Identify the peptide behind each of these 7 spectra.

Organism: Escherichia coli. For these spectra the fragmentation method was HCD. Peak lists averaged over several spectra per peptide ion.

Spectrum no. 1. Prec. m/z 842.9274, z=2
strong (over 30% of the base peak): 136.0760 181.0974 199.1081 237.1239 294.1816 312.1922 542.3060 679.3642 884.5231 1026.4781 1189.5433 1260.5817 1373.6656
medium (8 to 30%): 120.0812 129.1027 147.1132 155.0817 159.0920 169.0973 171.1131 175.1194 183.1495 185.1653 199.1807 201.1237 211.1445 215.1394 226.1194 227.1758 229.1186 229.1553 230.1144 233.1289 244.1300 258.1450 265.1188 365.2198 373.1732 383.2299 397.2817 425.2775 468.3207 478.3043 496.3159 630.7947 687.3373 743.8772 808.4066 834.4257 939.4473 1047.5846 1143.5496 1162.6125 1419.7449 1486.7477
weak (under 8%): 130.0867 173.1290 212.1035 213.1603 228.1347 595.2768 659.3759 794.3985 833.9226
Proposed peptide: PTLIAYSMEHPGAAAR
Assignment confidence: high, 99%
Also possible: none close
Organism: Escherichia coli
Matched peaks: imm(Y) = 136.0760 | PG internal = 155.0817 | a2 = 171.1131 | y1 = 175.1194 | b2-H2O = 181.0974 | b2 = 199.1081 | LI-CO internal = 199.1807 | TL internal = 215.1394 | PGA internal = 226.1194 | LI internal = 227.1758 | b3-H2O = 294.1816 | b3 = 312.1922 | a4 = 397.2817 | b4 = 425.2775 | a5 = 468.3207 | b5-H2O = 478.3043 | b5 = 496.3159 | y6 = 542.3060 | y11++ = 595.2768 | y12++ = 630.7947 | b6 = 659.3759 | y7 = 679.3642 | y13++ = 687.3373 | y14++ = 743.8772 | y15++ = 794.3985 | y8 = 808.4066 | precursor-H2O++ = 833.9226 | precursor-H2O++ iso1 = 834.4257 | y9 = 939.4473 | y10 = 1026.4781 | b10 = 1143.5496 | y11 = 1189.5433 | y12 = 1260.5817 | y13 = 1373.6656 | y14 = 1486.7477

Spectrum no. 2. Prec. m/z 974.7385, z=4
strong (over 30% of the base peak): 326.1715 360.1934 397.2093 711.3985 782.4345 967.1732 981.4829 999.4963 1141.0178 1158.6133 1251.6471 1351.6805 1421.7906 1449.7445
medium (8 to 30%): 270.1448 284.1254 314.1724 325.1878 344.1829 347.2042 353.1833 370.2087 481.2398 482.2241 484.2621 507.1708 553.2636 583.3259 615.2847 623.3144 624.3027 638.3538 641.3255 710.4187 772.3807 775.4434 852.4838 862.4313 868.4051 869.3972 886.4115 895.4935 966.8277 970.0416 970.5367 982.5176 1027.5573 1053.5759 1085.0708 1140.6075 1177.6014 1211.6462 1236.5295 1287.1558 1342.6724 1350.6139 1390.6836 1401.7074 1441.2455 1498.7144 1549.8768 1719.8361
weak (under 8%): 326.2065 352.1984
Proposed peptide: Q[-17.0265]QIEAAM[+15.9949]GGLPVEAWFDDFEIKPLASASIAQVHTAR
Assignment confidence: high, 99%
Also possible: none close
Organism: Escherichia coli
Matched peaks: IEA internal = 314.1724 | a3 = 325.1878 | PVE internal = 326.1715 | y3 = 347.2042 | b3 = 353.1833 | PVEA internal = 397.2093 | b4 = 482.2241 | y4 = 484.2621 | DDFE internal = 507.1708 | b5 = 553.2636 | y5 = 583.3259 | b6 = 624.3027 | y6 = 711.3985 | y15++ = 775.4434 | y7 = 782.4345 | y8 = 895.4935 | y26+++ = 966.8277 | y26+++ iso1 = 967.1732 | y18++ = 970.0416 | y18++ iso1 = 970.5367 | y19++ = 1027.5573 | y10 = 1053.5759 | y20++ = 1085.0708 | y11 = 1140.6075 | y21++ = 1158.6133 | y12 = 1211.6462 | y22++ = 1251.6471 | y23++ = 1287.1558 | y24-H2O++ = 1342.6724 | y24++ = 1351.6805 | y14 = 1421.7906 | y26-NH3++ = 1441.2455 | y26++ = 1449.7445 | y15 = 1549.8768

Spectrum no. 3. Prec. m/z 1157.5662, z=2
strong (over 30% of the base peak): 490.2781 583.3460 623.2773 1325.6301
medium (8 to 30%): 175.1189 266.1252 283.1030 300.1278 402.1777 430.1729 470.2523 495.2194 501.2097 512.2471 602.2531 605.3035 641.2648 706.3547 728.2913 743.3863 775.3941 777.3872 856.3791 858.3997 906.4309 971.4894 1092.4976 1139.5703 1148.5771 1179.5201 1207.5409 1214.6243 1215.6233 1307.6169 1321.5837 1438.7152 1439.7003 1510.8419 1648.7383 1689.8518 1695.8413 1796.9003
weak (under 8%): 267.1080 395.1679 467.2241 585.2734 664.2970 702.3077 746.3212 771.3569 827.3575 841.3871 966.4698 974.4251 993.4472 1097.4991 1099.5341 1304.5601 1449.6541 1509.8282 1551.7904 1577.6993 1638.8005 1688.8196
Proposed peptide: QGNFATGSLIPEQISWDHWK
Assignment confidence: high, 99%
Also possible: none close
Organism: Escherichia coli
Matched peaks: b3-NH3 = 283.1030 | b3 = 300.1278 | b4-NH3 = 430.1729 | y3 = 470.2523 | b5-NH3 = 501.2097 | y4 = 585.2734 | b6-NH3 = 602.2531 | b8-NH3 = 746.3212 | y5 = 771.3569 | y6-NH3 = 841.3871 | y6 = 858.3997 | y7 = 971.4894 | y8 = 1099.5341 | precursor-H2O++ = 1148.5771 | b12 = 1215.6233 | y10-H2O = 1307.6169 | y10 = 1325.6301 | y11 = 1438.7152 | b14-NH3 = 1439.7003 | y12 = 1551.7904 | y13 = 1638.8005 | y14 = 1695.8413 | y15 = 1796.9003

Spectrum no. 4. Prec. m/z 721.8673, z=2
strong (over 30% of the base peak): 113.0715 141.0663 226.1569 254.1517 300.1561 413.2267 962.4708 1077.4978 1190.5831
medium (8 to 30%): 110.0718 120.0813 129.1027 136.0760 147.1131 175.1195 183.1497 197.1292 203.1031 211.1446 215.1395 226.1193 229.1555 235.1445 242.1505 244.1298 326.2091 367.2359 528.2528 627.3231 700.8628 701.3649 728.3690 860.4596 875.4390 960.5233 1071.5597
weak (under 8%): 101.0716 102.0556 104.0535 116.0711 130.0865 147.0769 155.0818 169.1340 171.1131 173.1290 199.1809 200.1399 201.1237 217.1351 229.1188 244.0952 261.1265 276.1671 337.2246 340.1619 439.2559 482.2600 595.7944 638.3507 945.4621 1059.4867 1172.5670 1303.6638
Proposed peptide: [+42.0106]-PLLDSFTVDHTR
Assignment confidence: high, 99%
Also possible: none close
Organism: Escherichia coli
Matched peaks: imm(H) = 110.0718 | imm(F) = 120.0813 | y1 = 175.1195 | b2-H2O = 235.1445 | y2 = 276.1671 | y3 = 413.2267 | y4 = 528.2528 | y10++ = 595.7944 | y5 = 627.3231 | y6 = 728.3690 | y7 = 875.4390 | y8 = 962.4708 | y9-H2O = 1059.4867 | y9 = 1077.4978 | y10-H2O = 1172.5670 | y10 = 1190.5831 | y11 = 1303.6638

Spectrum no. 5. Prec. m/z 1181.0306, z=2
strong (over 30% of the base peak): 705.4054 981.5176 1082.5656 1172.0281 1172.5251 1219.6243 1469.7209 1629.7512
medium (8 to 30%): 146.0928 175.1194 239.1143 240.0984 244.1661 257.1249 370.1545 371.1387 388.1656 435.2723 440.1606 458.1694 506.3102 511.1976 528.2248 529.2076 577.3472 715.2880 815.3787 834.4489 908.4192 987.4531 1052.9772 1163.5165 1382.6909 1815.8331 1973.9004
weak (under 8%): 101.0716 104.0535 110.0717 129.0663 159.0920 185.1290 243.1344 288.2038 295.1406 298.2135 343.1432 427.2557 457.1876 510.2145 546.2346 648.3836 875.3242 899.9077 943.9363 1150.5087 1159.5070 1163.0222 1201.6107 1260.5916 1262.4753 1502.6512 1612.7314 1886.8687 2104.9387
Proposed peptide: QQMSAWC[+57.0215]SYHTFEGAAAFLR
Assignment confidence: high, 99%
Also possible: none close
Organism: Escherichia coli
Matched peaks: a1 = 101.0716 | imm(M) = 104.0535 | imm(H) = 110.0717 | GA internal = 129.0663 | imm(W) = 159.0920 | y1 = 175.1194 | b2-H2O = 239.1143 | b2-NH3 = 240.0984 | b2 = 257.1249 | y2 = 288.2038 | b3-H2O = 370.1545 | b3-NH3 = 371.1387 | b3 = 388.1656 | y3 = 435.2723 | b4-H2O = 457.1876 | b4-NH3 = 458.1694 | y4 = 506.3102 | b5-H2O = 528.2248 | b5-NH3 = 529.2076 | b5 = 546.2346 | y5 = 577.3472 | y6 = 648.3836 | y7 = 705.4054 | b6-NH3 = 715.2880 | y14++ = 815.3787 | y8 = 834.4489 | b7-NH3 = 875.3242 | y15-NH3++ = 899.9077 | y15++ = 908.4192 | y16++ = 943.9363 | y9 = 981.5176 | y17++ = 987.4531 | y18++ = 1052.9772 | y10 = 1082.5656 | precursor-H2O++ = 1172.0281 | precursor-NH3++ = 1172.5251 | y11-H2O = 1201.6107 | y11 = 1219.6243 | b10-NH3 = 1262.4753 | y12 = 1382.6909 | y13 = 1469.7209 | y14-NH3 = 1612.7314 | y14 = 1629.7512 | y15 = 1815.8331 | y16 = 1886.8687 | y17 = 1973.9004 | y18 = 2104.9387

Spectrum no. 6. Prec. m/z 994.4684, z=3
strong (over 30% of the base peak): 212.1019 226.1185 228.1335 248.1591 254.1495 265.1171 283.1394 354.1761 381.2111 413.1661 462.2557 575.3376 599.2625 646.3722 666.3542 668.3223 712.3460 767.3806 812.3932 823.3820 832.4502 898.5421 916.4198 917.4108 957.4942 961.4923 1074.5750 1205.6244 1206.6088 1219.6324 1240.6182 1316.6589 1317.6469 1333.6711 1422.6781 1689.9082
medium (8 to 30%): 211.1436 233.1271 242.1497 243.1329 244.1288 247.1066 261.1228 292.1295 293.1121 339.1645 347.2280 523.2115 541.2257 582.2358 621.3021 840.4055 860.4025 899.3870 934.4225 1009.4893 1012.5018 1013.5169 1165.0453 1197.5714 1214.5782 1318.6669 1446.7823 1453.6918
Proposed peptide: QVEN[+0.9840]SFTQPN[+0.9840]AAMN[+0.9840]IQMLEWALDVTK
Assignment confidence: fairly high, 90%
Also possible: none close
Organism: Escherichia coli
Matched peaks: b2 = 228.1335 | y2 = 248.1591 | b3-H2O = 339.1645 | y3 = 347.2280 | y4 = 462.2557 | b5-H2O = 541.2257 | y5 = 575.3376 | y6 = 646.3722 | y7 = 832.4502 | b8-H2O = 917.4108 | y8 = 961.4923 | y9 = 1074.5750 | y10 = 1205.6244 | y10 iso1 = 1206.6088 | y11-NH3 = 1316.6589 | y11-NH3 iso1 = 1317.6469 | y11-NH3 iso2 = 1318.6669 | y11 = 1333.6711 | y12 = 1446.7823

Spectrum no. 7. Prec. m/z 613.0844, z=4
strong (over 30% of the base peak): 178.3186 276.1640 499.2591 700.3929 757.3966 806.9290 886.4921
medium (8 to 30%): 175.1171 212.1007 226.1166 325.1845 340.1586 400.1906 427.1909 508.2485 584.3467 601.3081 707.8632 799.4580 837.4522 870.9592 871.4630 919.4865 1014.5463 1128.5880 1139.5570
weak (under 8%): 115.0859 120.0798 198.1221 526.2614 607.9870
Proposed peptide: RAGDVIPQVVNVVLSERPEDTR
Assignment confidence: fairly high, 90%
Also possible: none close
Organism: Escherichia coli
Matched peaks: y1 = 175.1171 | y2 = 276.1640 | PQV internal = 325.1845 | b4 = 400.1906 | b5 = 499.2591 | y10++ = 601.3081 | y12++ = 707.8632 | y13++ = 757.3966 | y14++ = 806.9290 | b8 = 837.4522 | y15++ = 870.9592 | y15++ iso1 = 871.4630 | y16++ = 919.4865